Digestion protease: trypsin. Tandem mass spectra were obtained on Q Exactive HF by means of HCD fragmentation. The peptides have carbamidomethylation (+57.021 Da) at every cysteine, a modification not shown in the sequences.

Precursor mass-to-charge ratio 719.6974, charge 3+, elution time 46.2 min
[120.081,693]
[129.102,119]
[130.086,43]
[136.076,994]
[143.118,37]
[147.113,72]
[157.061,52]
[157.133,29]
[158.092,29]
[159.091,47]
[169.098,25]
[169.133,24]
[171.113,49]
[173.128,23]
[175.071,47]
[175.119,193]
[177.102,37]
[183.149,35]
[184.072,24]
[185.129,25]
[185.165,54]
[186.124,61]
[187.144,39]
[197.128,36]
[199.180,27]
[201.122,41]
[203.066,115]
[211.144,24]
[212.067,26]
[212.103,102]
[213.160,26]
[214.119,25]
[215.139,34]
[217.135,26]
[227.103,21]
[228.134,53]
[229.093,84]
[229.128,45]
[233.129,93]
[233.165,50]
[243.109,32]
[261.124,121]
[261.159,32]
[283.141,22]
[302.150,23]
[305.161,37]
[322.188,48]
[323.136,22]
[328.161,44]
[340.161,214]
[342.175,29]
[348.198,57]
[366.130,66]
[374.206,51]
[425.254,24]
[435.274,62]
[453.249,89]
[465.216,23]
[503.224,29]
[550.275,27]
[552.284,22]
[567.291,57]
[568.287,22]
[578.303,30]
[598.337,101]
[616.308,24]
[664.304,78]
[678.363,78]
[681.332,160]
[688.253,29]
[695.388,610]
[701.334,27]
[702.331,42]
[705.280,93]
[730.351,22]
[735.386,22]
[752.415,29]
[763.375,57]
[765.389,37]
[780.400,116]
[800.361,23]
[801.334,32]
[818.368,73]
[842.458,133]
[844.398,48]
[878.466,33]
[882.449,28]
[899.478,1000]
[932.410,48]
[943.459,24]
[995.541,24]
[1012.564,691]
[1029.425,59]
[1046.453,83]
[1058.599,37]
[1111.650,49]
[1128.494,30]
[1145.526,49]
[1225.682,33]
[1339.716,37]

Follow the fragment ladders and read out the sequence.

The precursor has m/z 719.6974 and charge 3+, which gives a neutral mass of 2156.070 Da.

Starting from water plus a proton (19.018), the y series reads from the C-terminus:
y1 175.119: +156.101 = R
y2 322.188: +147.069 = F
y3 435.274: +113.086 = L/I
y4 598.337: +163.063 = Y
y5 695.388: +97.051 = P
y6 842.458: +147.070 = F
y7 899.478: +57.020 = G
y8 1012.564: +113.086 = L/I
y10 1225.682: +213.118 = tentatively G + R, or N + V, order unknown
y11 1339.716: +114.034 = N
Gap between the last y ion and the whole peptide (MH+): 817.36 = an unassigned stretch

Take a proton (1.007) as the start and read the b series from the N-terminus:
b2 203.066: +202.059 = tentatively A + M, or D + S, order unknown
b3 366.130: +163.064 = Y
b? 705.280: +339.150 = an unassigned stretch
b? 818.368: +113.088 = L/I
b? 932.410: +114.042 = N
b? 1046.453: +114.043 = N
b? 1145.526: +99.073 = V

These steps get as far as <gap 202.059>Y<gap 339.150>LNNVLGFPYLFR, leaving the gaps open. Mass does not tell L from I, so L stands for either.

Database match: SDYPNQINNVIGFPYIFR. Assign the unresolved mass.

202.059 Da is SD, whose residues add up to 202.059.
339.150 Da is PNQ, whose residues add up to 339.154.
The whole peptide comes to 2156.069 Da, against 2156.070 measured.

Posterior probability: 0.99
Peak labels: y7 at 899.478, Imm-Y at 136.076, Imm-F at 120.081, y8 at 1012.564, y5 at 695.388, internal PNQ at 340.161, y1 at 175.119, internal PNQINN at 681.332, y6 at 842.458, internal YP at 261.124, b2 at 203.066, internal PN at 212.103, y4 at 598.337, internal YP-28 at 233.129, b6 at 705.280, internal PNQI at 453.249, internal NN at 229.093, b9 at 1046.453, y5-17 at 678.363, b7 at 818.368, b3 at 366.130, y3 at 435.274, internal NV-28 at 186.124, b9-17 at 1029.425, y5^2+ at 348.198, internal PNQIN at 567.291, internal VI-28 at 185.165, internal IN at 228.134, internal PYI at 374.206, internal IF-28 at 233.165, internal IG at 171.113, b10 at 1145.526, b8 at 932.410, y2 at 322.188, a2 at 175.071, internal NNV at 328.161, y11 at 1339.716, y2-17 at 305.161, internal IG-28 at 143.118, y10 at 1225.682, internal NQ at 243.109, b7-17 at 801.334, internal IF at 261.159, b10-17 at 1128.494, internal YPNQ at 503.224, y1-17 at 158.092, b6-17 at 688.253, internal INN at 342.175, y7-17 at 882.449, internal VI at 213.160, internal NV at 214.119, y8-17 at 995.541, internal GFPY at 465.216, internal GFP at 302.150, b7-18 at 800.361